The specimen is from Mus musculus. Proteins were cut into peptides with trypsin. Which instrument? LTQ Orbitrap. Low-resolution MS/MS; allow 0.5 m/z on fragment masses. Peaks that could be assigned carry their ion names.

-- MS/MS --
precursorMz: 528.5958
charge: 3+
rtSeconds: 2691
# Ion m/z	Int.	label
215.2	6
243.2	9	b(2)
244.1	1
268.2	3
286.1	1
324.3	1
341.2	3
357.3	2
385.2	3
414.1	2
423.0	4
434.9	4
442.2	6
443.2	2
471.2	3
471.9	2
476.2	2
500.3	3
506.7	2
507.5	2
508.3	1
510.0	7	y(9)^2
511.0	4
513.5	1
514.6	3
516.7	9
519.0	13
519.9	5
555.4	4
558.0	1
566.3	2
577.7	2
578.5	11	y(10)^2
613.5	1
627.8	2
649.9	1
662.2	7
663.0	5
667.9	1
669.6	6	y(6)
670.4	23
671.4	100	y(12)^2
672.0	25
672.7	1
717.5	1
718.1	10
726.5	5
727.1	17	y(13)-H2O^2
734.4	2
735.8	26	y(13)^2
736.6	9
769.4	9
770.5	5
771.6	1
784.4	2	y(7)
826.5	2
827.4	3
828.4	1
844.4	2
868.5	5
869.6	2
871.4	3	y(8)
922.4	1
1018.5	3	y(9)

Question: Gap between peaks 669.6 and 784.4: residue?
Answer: Here the gap is 114.8, a match for aspartate (D) with its residue mass of 115.0.

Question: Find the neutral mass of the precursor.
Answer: The value is 1582.766 Da, the product of (m/z − 1.00728) and 3.

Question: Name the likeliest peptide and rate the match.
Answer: IESVHFSDQFSGPK[+6.0201] [almost certain]

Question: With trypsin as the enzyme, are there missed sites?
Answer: None.

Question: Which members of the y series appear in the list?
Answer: y6, y7, y8, y9, y10, y12 and y13.